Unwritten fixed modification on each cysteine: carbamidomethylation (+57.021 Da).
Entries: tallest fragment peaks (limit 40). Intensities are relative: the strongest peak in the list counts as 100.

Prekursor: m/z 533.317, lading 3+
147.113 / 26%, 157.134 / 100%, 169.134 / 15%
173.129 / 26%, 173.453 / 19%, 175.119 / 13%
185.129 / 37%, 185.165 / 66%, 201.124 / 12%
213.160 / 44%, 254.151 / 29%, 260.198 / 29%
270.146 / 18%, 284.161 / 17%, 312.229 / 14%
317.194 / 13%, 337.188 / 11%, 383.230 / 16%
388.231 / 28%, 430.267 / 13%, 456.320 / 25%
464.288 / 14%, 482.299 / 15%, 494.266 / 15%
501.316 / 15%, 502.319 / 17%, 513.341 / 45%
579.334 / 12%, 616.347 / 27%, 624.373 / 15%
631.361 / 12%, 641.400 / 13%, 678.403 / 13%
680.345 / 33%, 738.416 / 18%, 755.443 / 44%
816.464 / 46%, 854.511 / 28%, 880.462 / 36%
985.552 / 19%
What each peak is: 147.113 (y1 +K); 260.198 (y2 +L); 456.320 (y4 +PV); 513.341 (y5 +G); 641.400 (y6 +Q); 755.443 (y7 +N); 854.511 (y8 +V); 985.552 (y9 +M); 213.160 (b2 +LV); 312.229 (b3 +V); 624.373 (y6-NH3); 738.416 (y7-NH3); 482.299 (b5-H2O); 185.165 (a2); 254.151 (int. GPV)
Match: LVVSTIMVNQGPVLK
Confidence in the match: 0.99
Other candidates: none in contention
Formula: C72H128N18O20S; Calculated mass: 1596.9273 Da; Explained intensity: 43%; Source protein: Large ribosomal subunit protein uL22 (rplV, Q8RIG0); Residues: 69-83; Organism: Fusobacterium nucleatum; Order taken from the database: L1-V2, S4-I6, P12-V13

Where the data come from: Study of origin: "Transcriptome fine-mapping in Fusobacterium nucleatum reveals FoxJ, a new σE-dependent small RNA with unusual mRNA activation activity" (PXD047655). Origin (species): Fusobacterium nucleatum subsp. nucleatum ATCC 23726. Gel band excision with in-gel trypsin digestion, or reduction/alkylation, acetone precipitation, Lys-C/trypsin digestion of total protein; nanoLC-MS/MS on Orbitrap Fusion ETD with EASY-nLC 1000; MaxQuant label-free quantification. Experimental condition: strain: ATCC 23726; material: cells; genome: NZ_CP028109.1. Digested with trypsin. Run on Orbitrap Fusion, fragmented with HCD.